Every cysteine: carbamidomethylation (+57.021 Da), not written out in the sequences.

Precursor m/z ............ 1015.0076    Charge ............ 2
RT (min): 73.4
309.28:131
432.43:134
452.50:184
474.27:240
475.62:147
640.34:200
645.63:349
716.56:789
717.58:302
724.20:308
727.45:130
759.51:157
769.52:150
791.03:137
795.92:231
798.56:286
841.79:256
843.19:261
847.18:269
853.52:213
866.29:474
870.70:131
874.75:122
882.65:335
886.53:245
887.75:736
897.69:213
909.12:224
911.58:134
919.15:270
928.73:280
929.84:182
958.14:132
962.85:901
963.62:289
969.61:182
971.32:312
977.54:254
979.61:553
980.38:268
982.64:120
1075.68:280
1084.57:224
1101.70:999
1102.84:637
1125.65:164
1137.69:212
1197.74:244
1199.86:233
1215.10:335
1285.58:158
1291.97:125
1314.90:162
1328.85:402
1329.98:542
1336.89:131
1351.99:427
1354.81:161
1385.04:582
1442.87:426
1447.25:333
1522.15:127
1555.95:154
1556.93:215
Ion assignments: 432.43 = y3 | 645.63 = y5 | 716.56 = y6 | 886.53 = y8 | 1101.70 = y10 | 1215.10 = y11 | 1328.85 = y12 | 1442.87 = y13 | 1555.95 = y14 | 909.12 = y16++ | 474.27 = b4 | 928.73 = b8 | 1385.04 = b13 | 309.28 = b3-H2O | 798.56 = b7-NH3 | 911.58 = b8-NH3 | 1125.65 = b10-H2O | 1197.74 = b11-NH3 or y11-NH3 | 717.58 = y6 13C | 929.84 = b8 13C | 1102.84 = y10 13C
Top hit: DPNFINNLSQAVANVQER (very high, 99%)
Error: -0.9 ppm
Matched intensity: 39%
Cleavages seen: 10 of 17
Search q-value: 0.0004
Neutral mass: 2028.001 Da
Residues whose order the peaks leave open: D1-P2, N3-F4, S9-Q10, A11-V12, N14-V15, Q16-R18

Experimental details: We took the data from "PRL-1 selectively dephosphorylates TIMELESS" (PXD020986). The sample derives from Drosophila melanogaster. The sample: strain: S2; material: cells, immunoprecipitated gel band. The digestion used trypsin. Instrument and fragmentation method: LTQ Orbitrap Elite, CID. MS2 resolution: low (0.5 m/z tolerance).